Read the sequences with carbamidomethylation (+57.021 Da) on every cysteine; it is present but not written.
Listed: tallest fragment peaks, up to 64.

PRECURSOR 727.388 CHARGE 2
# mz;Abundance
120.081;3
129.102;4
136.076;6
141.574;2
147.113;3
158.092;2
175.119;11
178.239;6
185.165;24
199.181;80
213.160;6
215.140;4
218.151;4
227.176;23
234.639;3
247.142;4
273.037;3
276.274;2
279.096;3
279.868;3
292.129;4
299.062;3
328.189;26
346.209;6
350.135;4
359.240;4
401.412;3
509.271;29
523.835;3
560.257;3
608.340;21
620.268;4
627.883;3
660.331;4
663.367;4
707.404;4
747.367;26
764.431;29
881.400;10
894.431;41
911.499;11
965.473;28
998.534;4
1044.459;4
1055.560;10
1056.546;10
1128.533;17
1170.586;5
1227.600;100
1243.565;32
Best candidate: LIGN[Deamidated]GSFGVVYQAK [0.98]
Formula: C67H104N16O20
Intensity explained: 58%
Bond coverage: 12 of 13
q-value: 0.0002
Ions assigned: 147.113 y1; 218.151 y2; 346.209 y3; 509.271 y4; 608.340 y5; 707.404 y6; 764.431 y7; 911.499 y8; 998.534 y9; 1055.560 y10; 1170.586 y11; 1227.600 y12; 227.176 b2; 747.367 b8; 129.102 y1-H2O; 199.181 a2; 292.129 int(YQ); 120.081 immonium F; 136.076 immonium Y

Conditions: The study's record names Spodoptera frugiperda and Trichoplusia ni. The sample: strain: High Five; material: cells; extract: tryptic peptides, high pH reversed-phase prefractionated; method: MaxQuant Andromeda peak list, HCD FTMS. Proteolysis was carried out with trypsin. These are deconvoluted peaks, so an ion of higher charge, the precursor included, can appear at its 1+ m/z.